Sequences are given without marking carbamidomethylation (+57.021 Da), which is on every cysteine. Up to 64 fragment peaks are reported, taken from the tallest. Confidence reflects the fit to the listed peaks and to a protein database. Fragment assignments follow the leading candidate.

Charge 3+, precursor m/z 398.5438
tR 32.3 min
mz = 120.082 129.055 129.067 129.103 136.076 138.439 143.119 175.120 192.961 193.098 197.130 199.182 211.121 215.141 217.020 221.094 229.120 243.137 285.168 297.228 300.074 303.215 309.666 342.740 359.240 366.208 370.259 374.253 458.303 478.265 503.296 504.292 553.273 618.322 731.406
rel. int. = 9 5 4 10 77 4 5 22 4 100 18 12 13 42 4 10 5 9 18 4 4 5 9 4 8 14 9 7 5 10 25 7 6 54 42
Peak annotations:
ion	m/z
immonium Y	136.076
y1	175.120
a2	193.098
internal EI-CO	215.141
b2	221.094
internal ID	229.120
internal EI	243.137
y2	303.215
y5²⁺	309.666
y6²⁺	366.208
y3	374.253
y8-H2O²⁺	478.265
y4	503.296
y5	618.322
y6	731.406
Call: GYEIIDEAKR
ID confidence: very strong, 99%
Modifications: none | Formula: C52H84N14O18 | Intensity explained: 74% | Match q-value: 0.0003 | Residues the ladder does not order: G1-Y2, E3-I4

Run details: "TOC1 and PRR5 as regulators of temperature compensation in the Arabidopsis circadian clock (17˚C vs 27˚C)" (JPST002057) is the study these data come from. The analysed material came from Arabidopsis thaliana. The study asks how the Arabidopsis circadian clock keeps a near-24 h period across ambient temperatures, focusing on the clock repressors TOC1 and PRR5 and their temperature-dependent ubiquitination and degradation by the E3 ligase LKP2. The protease here was trypsin. Acquisition details: instrument Orbitrap Exploris 480, fragmentation HCD.